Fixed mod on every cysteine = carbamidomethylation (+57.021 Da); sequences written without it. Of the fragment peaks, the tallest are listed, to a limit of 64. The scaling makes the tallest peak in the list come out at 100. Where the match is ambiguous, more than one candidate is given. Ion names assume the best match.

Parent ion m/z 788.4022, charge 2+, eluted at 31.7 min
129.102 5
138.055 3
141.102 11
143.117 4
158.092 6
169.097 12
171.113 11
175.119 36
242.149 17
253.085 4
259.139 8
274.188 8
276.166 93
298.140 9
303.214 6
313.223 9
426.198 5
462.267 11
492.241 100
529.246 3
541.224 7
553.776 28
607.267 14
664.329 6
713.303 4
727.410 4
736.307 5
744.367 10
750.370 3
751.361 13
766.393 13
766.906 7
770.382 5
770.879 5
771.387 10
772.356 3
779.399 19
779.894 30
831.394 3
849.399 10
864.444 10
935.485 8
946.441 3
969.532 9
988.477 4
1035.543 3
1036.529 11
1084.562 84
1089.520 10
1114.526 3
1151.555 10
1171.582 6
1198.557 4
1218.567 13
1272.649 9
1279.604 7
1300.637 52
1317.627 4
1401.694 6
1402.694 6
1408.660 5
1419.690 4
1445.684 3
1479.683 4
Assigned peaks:
y1 175.119
y2 276.166
y4 492.241
y5 607.267
y6 736.307
y7 849.399
y9(2+) 553.776
b2 171.113
b3 242.149
b7 727.410
b9 969.532
b10 1084.562
b12 1300.637
b13 1401.694
y1-NH3 158.092
y2-NH3 259.139
y8-NH3 988.477
y9-NH3 1089.520
y10-NH3 1218.567
y11-NH3 1317.627
y13-NH3 1445.684
a2 143.117
a12 1272.649
precursor-H2O(2+) 779.399
precursor-NH3(2+) 779.894
b13 13C 1402.694
Sequence: LGAVETRLEDSETR 0.99
Monoisotopic mass: 1574.7900 Da
Precursor error: -0.1 ppm
Intensity explained: 70%
Order taken from the database: L1-G2, V4-E5, T6-R7, S11-E12

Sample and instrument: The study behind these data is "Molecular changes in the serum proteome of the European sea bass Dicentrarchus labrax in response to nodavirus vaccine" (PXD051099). The sample under study is from Dicentrarchus labrax. Digestion: trypsin. Acquisition was done on Orbitrap Exploris 480.